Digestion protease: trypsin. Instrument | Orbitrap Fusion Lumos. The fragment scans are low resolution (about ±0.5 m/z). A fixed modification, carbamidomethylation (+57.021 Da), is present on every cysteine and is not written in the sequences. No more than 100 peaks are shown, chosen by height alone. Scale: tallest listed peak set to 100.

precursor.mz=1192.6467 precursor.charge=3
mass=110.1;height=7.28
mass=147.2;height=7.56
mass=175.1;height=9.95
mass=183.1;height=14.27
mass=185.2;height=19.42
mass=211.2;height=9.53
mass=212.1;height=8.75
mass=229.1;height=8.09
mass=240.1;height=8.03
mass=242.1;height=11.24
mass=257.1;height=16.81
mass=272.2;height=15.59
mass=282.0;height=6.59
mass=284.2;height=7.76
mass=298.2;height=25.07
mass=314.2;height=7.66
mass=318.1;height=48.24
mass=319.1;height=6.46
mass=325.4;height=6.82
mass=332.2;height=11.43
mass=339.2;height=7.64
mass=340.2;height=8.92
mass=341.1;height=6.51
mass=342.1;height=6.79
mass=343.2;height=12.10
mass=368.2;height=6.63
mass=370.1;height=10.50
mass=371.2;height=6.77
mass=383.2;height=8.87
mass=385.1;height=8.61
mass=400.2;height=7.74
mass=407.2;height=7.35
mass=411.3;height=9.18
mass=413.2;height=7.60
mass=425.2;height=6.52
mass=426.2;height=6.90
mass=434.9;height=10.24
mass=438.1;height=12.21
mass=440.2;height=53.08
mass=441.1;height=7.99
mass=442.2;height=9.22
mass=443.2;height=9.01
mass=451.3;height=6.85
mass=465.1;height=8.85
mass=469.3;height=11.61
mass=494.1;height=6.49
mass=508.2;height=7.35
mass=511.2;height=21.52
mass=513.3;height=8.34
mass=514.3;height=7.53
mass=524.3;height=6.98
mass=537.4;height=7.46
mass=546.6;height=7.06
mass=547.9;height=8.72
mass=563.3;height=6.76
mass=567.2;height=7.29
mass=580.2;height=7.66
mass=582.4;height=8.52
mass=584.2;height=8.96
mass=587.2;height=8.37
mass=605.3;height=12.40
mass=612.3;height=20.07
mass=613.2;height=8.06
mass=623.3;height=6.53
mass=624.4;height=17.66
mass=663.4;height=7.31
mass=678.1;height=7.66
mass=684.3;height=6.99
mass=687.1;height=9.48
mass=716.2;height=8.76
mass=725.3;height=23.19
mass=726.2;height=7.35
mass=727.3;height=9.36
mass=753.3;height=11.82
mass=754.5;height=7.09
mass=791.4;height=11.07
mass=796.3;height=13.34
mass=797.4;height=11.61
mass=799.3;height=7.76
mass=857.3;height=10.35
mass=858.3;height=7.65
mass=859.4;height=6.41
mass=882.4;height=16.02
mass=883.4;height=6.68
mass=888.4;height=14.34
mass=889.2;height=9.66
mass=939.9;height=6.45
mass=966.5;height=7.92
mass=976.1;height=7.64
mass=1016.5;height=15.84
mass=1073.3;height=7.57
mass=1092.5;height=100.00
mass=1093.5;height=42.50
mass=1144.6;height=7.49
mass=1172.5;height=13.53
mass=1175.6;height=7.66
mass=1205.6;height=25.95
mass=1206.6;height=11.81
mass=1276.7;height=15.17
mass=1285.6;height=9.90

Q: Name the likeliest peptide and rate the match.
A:
  LVHDFIYQGVLSVLQQQTETALPLEEIAPAPR [confident]

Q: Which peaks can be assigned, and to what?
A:
1092.5,y10
440.2,y4
1093.5,y10 iso1
1205.6,y11
725.3,b6
511.2,y5
612.3,b5
185.2,a2
624.4,y6
882.4,y8
1016.5,b8
272.2,y2
1276.7,y12
888.4,b7
1172.5,b10
343.2,y3
753.3,y7
1206.6,y11 iso1
332.2,b3-18
175.1,y1
1285.6,b11
584.2,a5
465.1,b4
613.2,b5 iso1
441.1,y4 iso1
1144.6,a10
537.4,b9(2+)
726.2,b6 iso1
110.1,H immonium
754.5,y7 iso1
883.4,y8 iso1

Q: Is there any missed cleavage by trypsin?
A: None were missed.

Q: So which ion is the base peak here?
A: Identity of m/z 1092.5: y10 - the last 10 residues (PLEEIAPAPR), charge 1+.